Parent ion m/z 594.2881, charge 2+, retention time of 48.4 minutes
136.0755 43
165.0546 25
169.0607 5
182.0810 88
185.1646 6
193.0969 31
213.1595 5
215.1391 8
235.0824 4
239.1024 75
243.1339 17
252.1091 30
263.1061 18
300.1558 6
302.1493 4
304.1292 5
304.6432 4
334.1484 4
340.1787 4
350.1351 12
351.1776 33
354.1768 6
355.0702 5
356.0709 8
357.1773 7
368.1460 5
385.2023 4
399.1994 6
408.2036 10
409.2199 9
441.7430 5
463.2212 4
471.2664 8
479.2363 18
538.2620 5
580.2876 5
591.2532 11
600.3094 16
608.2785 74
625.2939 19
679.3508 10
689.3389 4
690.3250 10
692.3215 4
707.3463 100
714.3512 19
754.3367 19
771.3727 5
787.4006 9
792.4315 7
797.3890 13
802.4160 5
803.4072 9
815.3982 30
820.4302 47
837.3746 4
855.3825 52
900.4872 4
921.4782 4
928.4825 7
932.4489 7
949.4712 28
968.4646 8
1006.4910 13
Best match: NHVQEVLEGY
Conf.: near certain
Mods: none
Calculated monoisotopic mass: 1186.5619 Da
Precursor mass error: -0.2 ppm
Matched intensity: 66%
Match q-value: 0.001
Observed mass: 1186.562 Da
Annotation:
b6: 707.3463
y1: 182.0810
y2: 239.1024
b5: 608.2785
b7: 820.4302
imm(Y): 136.0755
b3: 351.1776
b2: 252.1091
b8: 949.4712
b4: 479.2363
internal-LE: 243.1339
b9: 1006.4910
y3-H2O: 350.1351
b5-NH3: 591.2532
a6: 679.3508
b6-NH3: 690.3250
b7-NH3: 803.4072
internal-LE-CO: 215.1391
b8-NH3: 932.4489
a7: 792.4315
internal-VQE: 357.1773
internal-VL-CO: 185.1646
b6++: 354.1768
internal-LEG: 300.1558
a5: 580.2876
y3: 368.1460
internal-VL: 213.1595
b7-H2O: 802.4160
b2-NH3: 235.0824
a8: 921.4782
b3-NH3: 334.1484
b5++: 304.6432
b6-H2O: 689.3389
y4-H2O: 463.2212

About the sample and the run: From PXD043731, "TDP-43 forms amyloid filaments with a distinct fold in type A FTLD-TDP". Organism(s): Homo sapiens. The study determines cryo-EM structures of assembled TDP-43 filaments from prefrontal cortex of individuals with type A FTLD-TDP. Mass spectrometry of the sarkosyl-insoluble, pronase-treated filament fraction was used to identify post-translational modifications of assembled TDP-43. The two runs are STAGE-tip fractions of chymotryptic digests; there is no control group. Proteins were subjected to digestion with chymotrypsin. Instrument: Orbitrap Eclipse; fragmentation: HCD.